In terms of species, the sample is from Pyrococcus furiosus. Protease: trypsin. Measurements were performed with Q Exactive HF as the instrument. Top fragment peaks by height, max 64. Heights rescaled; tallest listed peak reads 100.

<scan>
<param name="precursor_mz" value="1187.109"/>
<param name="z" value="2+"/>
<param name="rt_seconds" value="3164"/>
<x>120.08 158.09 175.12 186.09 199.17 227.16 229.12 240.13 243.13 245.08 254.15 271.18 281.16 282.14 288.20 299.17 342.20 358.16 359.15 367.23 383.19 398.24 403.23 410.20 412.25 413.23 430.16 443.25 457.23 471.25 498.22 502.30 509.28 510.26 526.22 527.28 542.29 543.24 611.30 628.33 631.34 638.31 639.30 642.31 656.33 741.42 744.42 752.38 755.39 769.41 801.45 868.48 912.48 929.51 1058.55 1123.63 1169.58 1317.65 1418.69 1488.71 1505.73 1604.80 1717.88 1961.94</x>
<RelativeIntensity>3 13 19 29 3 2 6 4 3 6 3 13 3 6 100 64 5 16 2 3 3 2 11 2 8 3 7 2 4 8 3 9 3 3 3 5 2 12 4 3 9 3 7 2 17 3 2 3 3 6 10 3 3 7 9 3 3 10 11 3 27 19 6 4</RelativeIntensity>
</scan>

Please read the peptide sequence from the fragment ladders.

Neutral mass 2372.203 Da (precursor m/z 1187.109, 2+).

y series from the C-terminal end, starting value H2O + H+ (19.018):
y1 175.12: +156.10 = R
y2 288.20: +113.08 = L/I
y3 403.23: +115.03 = D
y4 502.30: +99.07 = V
y5 631.34: +129.04 = E
y6 744.42: +113.08 = L/I
y7 801.45: +57.03 = G
y8 929.51: +128.06 = Q
y9 1058.55: +129.04 = E
y11 1317.65: +259.10 = a gap that may be C + R, or M + Q (this step gives no order)
y12 1418.69: +101.04 = T
y13 1505.73: +87.04 = S
y14 1604.80: +99.07 = V
y15 1717.88: +113.08 = L/I
y17 1961.94: +244.06 = a gap that may be D + E (this step gives no order)
MH+ exceeds the last y ion by 411.27, corresponding to a gap that this step does not resolve

The b series goes from the N-terminus, and its starting value is a proton (1.007):
b2 186.09: +185.08 = a gap that may be A + N, or G + Q (this step gives no order)
b3 299.17: +113.08 = L/I
b5 527.28: +228.11 = a gap that may be D + L/I, or E + V, or M + P (this step gives no order)
b6 656.33: +129.05 = E
b7 769.41: +113.08 = L/I
b8 868.48: +99.07 = V

The complement of y 1961.94 lies 113.11 from b 299.17: L/I
The complement of y 1961.94 lies 115.00 from b 527.28: D

These singly charged ions give only part of the sequence: [185.08]LLDELVST[259.10]EQGLEVDLR. Read L as L or I.

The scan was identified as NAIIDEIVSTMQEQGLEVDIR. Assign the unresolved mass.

The gap of 185.08 is NA, calculated 185.080.
The gap of 259.10 is MQ, calculated 259.099.
Peptide mass: 2372.189 Da (calculated).

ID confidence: almost certain
Peak annotations:
mz,ion
175.12,y1
288.20,y2
403.23,y3
502.30,y4
631.34,y5
744.42,y6
801.45,y7
929.51,y8
1058.55,y9
1317.65,y11
1418.69,y12
1505.73,y13
1604.80,y14
1717.88,y15
1961.94,y17
186.09,b2
299.17,b3
527.28,b5
656.33,b6
769.41,b7
868.48,b8
912.48,y8-NH3
1488.71,y13-NH3
281.16,b3-H2O
282.14,b3-NH3
509.28,b5-H2O
510.26,b5-NH3
638.31,b6-H2O
639.30,b6-NH3
752.38,b7-NH3
1169.58,b11-H2O
158.09,a2
271.18,a3
628.33,a6
229.12,int(ID)
243.13,int(EI)
245.08,int(DE)
342.20,int(IID)
358.16,int(IDE)
457.23,int(DEIV)
471.25,int(IIDE)